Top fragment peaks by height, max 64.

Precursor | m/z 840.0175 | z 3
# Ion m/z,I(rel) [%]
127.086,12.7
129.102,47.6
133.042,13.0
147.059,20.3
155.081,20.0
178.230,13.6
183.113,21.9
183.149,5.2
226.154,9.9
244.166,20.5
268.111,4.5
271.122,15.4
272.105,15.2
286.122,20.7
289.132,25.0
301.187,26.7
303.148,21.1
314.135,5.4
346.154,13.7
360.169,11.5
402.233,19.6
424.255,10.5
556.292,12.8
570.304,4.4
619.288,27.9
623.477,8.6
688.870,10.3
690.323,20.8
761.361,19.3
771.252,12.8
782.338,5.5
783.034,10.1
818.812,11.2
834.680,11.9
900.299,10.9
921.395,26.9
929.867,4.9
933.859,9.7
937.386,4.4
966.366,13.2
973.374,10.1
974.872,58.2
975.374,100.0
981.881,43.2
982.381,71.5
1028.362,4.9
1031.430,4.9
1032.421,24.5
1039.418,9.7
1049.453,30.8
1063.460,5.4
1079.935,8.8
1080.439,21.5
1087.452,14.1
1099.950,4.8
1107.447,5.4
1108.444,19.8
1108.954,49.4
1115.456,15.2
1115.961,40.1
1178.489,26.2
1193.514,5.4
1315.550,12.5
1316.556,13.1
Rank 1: C(cam)KGPLPTDC(pam)C(cam)HEQC(cam)AAGC(cam)TGPK - 0.70
Identified fragments: y1-H2O 129.102, a1 133.042, y2-H2O 226.154, y2 244.166, b2-H2O 271.122, b2-NH3 272.105, b2 289.132, y3 301.187, int. PTD 314.135, b3 346.154, y4 402.233, b5 556.292, y6 619.288, y7 690.323, y8 761.361, y9 921.395, y17-NH3++ 973.374, y17++ 981.881, y17++ isotope 982.381, y10-H2O 1031.430, y10-NH3 1032.421, y10 1049.453, y20++ 1115.456, y11 1178.489, y12 1315.550, y12 isotope 1316.556

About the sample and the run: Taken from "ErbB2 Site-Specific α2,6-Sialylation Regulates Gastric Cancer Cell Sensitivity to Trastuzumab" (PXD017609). The sample material stems from Homo sapiens. Sample conditions: material: ErbB2 immunoprecipitate, gel band. Proteins were proteolysed with trypsin. Peptides were fragmented with HCD and the spectra were recorded on Orbitrap Fusion.